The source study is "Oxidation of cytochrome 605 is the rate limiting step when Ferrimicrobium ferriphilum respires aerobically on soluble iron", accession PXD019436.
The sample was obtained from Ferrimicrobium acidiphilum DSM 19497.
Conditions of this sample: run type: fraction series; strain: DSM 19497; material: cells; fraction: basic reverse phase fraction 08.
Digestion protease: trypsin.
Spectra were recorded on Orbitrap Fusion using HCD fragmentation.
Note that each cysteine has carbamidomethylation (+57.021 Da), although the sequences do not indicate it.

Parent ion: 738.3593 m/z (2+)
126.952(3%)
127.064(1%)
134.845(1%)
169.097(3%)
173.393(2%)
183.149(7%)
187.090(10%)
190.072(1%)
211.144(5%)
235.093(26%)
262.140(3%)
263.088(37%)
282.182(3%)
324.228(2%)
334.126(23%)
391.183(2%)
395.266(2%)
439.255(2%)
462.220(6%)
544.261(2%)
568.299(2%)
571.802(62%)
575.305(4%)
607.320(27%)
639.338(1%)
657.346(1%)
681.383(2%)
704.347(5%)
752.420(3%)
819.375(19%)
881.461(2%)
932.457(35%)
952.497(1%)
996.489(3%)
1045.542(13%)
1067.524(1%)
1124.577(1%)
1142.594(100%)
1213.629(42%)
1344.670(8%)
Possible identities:
- MMAPILDEIAEDK: 99%
Modifications: none | Calculated monoisotopic mass: 1474.7048 Da | Precursor error: -0.5 ppm | Cleavages seen: 11 of 12 | Protein: Thioredoxin (trxA2, A0A0D8FT52) | Protein positions: 38-50
Annotation:
ion	m/z
AP internal	169.10
PI-CO internal	183.15
PI internal	211.14
a2	235.09
y2	262.14
b2	263.09
API internal	282.18
PIL internal	324.23
b3	334.13
y3	391.18
APIL internal	395.27
PILD internal	439.26
y4	462.22
b5	544.26
PILDE internal	568.30
y10²⁺	571.80
y5	575.31
y11²⁺	607.32
b6-H2O	639.34
b6	657.35
PILDEI internal	681.38
y6	704.35
y7	819.38
y8	932.46
b9-H2O	996.49
y9	1045.54
b10-H2O	1067.52
y10-H2O	1124.58
y10	1142.59
y11	1213.63
y12	1344.67